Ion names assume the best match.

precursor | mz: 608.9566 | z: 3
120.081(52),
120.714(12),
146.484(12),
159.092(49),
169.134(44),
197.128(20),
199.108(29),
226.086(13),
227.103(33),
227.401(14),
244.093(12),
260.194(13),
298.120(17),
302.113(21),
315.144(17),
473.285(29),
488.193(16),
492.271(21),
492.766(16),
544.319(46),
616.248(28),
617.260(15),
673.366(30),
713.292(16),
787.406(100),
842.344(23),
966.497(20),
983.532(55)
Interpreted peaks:
m/z 473.285: y4
m/z 544.319: y5
m/z 673.366: y6
m/z 787.406: y7
m/z 983.532: y9
m/z 492.271: y9(2+)
m/z 302.113: b2
m/z 488.193: b3
m/z 616.248: b4
m/z 713.292: b5
m/z 842.344: b6
m/z 966.497: y9-NH3
m/z 169.134: int. PV-CO
m/z 197.128: int. PV
m/z 199.108: int. PE-CO
m/z 227.103: int. PE
m/z 244.093: int. NE
m/z 315.144: int. WQ
m/z 159.092: W immonium
Assignment: WDWQPEPVNEALNAR
Match confidence: high, 90%
Modifications: none
Formula: C82H117N23O25
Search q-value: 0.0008
Measured neutral mass: 1823.848 Da
Residues the ladder does not order: W1-D2, P7-V8, L12-R15

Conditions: Organisms in this study: Escherichia coli and Saccharomyces cerevisiae. Experimental condition: material: recombinant Trx-Pol32 RBM (aa 248-264) fusion protein expressed in E. coli; treatment: in vitro kinase reaction with TAP-tagged Cdc5. Digestion: trypsin. The instrument in this experiment was Orbitrap Exploris 480; ions were fragmented by HCD.